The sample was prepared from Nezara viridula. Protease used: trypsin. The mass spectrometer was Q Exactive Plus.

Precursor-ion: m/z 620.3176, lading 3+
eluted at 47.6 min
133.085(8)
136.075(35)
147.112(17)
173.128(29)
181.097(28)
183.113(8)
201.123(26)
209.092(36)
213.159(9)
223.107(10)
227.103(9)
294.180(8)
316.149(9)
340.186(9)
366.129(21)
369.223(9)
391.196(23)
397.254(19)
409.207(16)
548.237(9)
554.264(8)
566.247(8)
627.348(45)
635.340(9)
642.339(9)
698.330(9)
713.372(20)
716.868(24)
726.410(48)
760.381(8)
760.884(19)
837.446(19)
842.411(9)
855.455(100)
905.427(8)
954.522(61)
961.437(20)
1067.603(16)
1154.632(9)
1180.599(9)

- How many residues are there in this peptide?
  Residues: 16.

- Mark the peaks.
  y7 855.455, y8 954.522, y6 726.410, y5 627.348, b2-18 209.092, Y immonium 136.075, LS-28 internal 173.128, LS internal 201.123, y12(2+) 716.868, SYD internal 366.129, y3 397.254, y7-18 837.446, y1 147.112, y9 1067.603, b4-18 409.207, b3 340.186, LV internal 213.159, b2 227.103, y10 1154.632, y11(2+) 635.340, DSL internal 316.149, LS-18 internal 183.113, b8 905.427, y13(2+) 760.381

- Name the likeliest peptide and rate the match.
  EPLSYDSLVEVTEHLK
Confidence: confident, 99%

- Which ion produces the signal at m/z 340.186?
  Ion b3 is the peak at m/z 340.186: the first 3 residues (EPL), charge 1+.

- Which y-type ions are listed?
  y1, y3, y5, y6, y7, y8, y9, y10, y11, y12 and y13.

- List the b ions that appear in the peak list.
  b2, b3 and b8.